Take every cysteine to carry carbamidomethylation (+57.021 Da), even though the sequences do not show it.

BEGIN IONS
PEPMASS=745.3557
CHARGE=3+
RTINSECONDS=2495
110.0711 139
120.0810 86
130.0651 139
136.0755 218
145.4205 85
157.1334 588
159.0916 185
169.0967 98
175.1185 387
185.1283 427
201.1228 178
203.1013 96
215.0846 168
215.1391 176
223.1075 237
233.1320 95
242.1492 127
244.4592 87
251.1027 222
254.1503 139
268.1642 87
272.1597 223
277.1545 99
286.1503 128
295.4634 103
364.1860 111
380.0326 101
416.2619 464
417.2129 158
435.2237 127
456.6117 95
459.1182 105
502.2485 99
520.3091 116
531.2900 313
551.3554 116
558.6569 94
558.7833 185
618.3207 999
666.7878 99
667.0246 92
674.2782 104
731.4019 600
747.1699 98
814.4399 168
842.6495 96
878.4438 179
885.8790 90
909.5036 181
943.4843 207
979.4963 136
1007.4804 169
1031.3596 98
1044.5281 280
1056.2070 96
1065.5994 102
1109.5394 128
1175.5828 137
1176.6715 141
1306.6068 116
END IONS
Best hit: ALSYLQSTMMTEM(+15.99)LSDLQR
Confidence in the match: 99%
Mods: oxidation on M13; Precursor error: +1.1 ppm; Share of listed intensity explained: 63%; Bond coverage: 10 of 18; Neutral mass: 2233.045 Da
Annotated peaks:
- y1, 175.1185
- y3, 416.2619
- y4, 531.2900
- y5, 618.3207
- y6, 731.4019
- y7, 878.4438
- y8, 1007.4804
- b2, 185.1283
- b3, 272.1597
- b4, 435.2237
- y2-17, 286.1503
- y7-64, 814.4399
- y8-64, 943.4843
- y9-64, 1044.5281
- y11-64, 1306.6068
- b3-18, 254.1503
- b4-18, 417.2129
- a2, 157.1334
- internal LS, 201.1228
- internal SY-28, 223.1075
- internal LQ, 242.1492
- internal SY, 251.1027
- internal YL, 277.1545
- internal LSY, 364.1860
- immonium Y, 136.0755

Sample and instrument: Digested with trypsin. For these measurements the instrument was Q Exactive.